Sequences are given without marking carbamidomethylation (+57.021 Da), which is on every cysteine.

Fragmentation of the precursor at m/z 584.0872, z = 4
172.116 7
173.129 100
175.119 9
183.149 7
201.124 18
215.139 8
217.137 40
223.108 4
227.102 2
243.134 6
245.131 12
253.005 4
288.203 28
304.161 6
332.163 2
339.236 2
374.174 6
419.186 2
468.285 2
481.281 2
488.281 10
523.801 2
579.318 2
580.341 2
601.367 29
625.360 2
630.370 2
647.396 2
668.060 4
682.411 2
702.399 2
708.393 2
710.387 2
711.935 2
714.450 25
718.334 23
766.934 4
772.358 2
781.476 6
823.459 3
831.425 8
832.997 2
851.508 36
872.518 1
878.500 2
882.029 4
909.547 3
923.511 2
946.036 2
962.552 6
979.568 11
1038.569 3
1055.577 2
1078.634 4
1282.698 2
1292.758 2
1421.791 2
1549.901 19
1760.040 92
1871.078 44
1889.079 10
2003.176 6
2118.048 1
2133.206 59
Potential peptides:
1. SIMIEPLKETLVQHLLAEIR, very high, 99%
Molecular formula: C105H181N27O30S | Mass error: +0.4 ppm | Bond coverage: 14 of 19 | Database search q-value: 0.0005 | Protein match: Cullin family profile domain-containing protein (NEMVEDRAFT_v1g178205, A7RI48) | Location: 147-166 | Species: Nematostella vectensis | Observed mass: 2332.320 Da
Identified fragments: {"173.13": "a2", "1760.04": "y15", "2133.21": "y18", "1871.08": "y16-H2O", "217.14": "int IM-CO", "851.51": "y7", "601.37": "y5", "288.20": "y2", "714.45": "y6", "1549.90": "y13", "201.12": "b2", "245.13": "int IM", "979.57": "y8", "488.28": "y4", "1889.08": "y16", "175.12": "y1", "215.14": "int TL", "243.13": "int IE", "374.17": "int MIE", "668.06": "y17^3", "1078.63": "y9", "702.40": "y12-H2O^2", "1292.76": "y11", "481.28": "y8-H2O^2", "332.16": "b3", "339.24": "int PLK", "630.37": "y16^3", "682.41": "int PLKETL", "227.10": "int EP"}

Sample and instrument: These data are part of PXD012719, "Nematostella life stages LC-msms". The sample material stems from Nematostella vectensis. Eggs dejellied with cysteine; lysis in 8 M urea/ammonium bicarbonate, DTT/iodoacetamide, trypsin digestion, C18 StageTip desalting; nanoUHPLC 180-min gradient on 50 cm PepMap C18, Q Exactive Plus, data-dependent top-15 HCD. Proteins were proteolysed with trypsin. The software merged each recognised isotope cluster into one peak at charge 1.